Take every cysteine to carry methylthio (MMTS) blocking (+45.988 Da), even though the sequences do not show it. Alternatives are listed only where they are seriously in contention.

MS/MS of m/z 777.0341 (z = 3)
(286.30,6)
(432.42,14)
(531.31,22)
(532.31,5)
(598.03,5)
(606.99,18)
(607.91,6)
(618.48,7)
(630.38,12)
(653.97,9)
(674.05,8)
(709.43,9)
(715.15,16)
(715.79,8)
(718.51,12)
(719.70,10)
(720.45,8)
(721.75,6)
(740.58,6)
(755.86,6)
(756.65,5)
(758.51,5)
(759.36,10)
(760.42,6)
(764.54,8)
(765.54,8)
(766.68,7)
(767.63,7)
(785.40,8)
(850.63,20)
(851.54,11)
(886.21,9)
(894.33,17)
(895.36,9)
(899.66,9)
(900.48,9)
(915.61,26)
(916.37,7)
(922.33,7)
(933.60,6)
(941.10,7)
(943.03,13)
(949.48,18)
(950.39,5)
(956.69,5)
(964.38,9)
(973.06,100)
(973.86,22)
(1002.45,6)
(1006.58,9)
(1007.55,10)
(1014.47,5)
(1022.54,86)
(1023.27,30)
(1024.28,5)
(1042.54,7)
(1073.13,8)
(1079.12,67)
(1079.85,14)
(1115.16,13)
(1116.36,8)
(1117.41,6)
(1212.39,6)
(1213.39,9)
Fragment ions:
432.42,y3
531.31,y4
630.38,y5
894.33,y7
1023.27,y8
915.61,y14++
973.06,y15++
1022.54,y16++
1079.12,y17++
286.30,b3
785.40,b7
653.97,b11++
718.51,b12++
850.63,b14++
949.48,b16++
1042.54,b17++
709.43,b12-H2O++
532.31,y4 iso1
895.36,y7 iso1
1024.28,y8 iso1
Peptide matches:
1. TALVDERPYNFEDCVVWAR (90%)
Modifications: only the fixed ones; Molecular formula: C103H153N27O31S2; Explained intensity: 56%; Bond coverage: 11 of 18; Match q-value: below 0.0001; Protein: E1 ubiquitin-activating enzyme (BEMITA_LOCUS9687, A0A7S5HG11); Location: 686-704; Species: Bemisia tabaci; Measured neutral mass: 2328.080 Da; Order taken from the database: T1-A2, E6-R7, P8-F11, D13-C14, A18-R19

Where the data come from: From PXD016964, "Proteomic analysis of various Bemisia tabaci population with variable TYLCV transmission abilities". The sample originates from Bemisia tabaci. Recorded for this sample: material: whole adult insects; medium: cotton seedlings. Digested with trypsin. Measurements were performed with LTQ Orbitrap Velos as the instrument. Fragment masses are of low resolution, good to about 0.5 m/z.